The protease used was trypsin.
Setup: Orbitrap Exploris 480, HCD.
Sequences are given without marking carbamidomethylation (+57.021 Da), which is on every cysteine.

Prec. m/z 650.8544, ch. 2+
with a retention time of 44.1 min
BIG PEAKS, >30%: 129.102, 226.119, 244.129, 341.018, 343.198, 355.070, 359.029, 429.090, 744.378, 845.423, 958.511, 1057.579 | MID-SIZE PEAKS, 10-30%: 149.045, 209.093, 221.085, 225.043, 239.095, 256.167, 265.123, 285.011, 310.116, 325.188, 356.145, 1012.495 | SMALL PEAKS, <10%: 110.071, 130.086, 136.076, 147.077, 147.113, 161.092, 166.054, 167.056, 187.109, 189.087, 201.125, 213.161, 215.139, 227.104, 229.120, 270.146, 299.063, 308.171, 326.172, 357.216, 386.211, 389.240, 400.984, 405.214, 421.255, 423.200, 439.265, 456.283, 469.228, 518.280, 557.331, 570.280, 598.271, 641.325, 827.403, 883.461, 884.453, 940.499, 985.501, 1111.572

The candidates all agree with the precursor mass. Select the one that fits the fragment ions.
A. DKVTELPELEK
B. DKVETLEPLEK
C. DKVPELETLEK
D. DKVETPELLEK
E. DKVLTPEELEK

Candidate E, DKVLTPEELEK.

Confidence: confident
Assignments: 147.113 y1, 389.240 y3, 518.280 y4, 744.378 y6, 845.423 y7, 958.511 y8, 1057.579 y9, 244.129 b2, 343.198 b3, 456.283 b4, 557.331 b5, 129.102 y1-H2O, 130.086 y1-NH3, 940.499 y8-H2O, 226.119 b2-H2O, 227.104 b2-NH3, 325.188 b3-H2O, 326.172 b3-NH3, 356.145 internal-PEE, 469.228 internal-PEEL, 598.271 internal-PEELE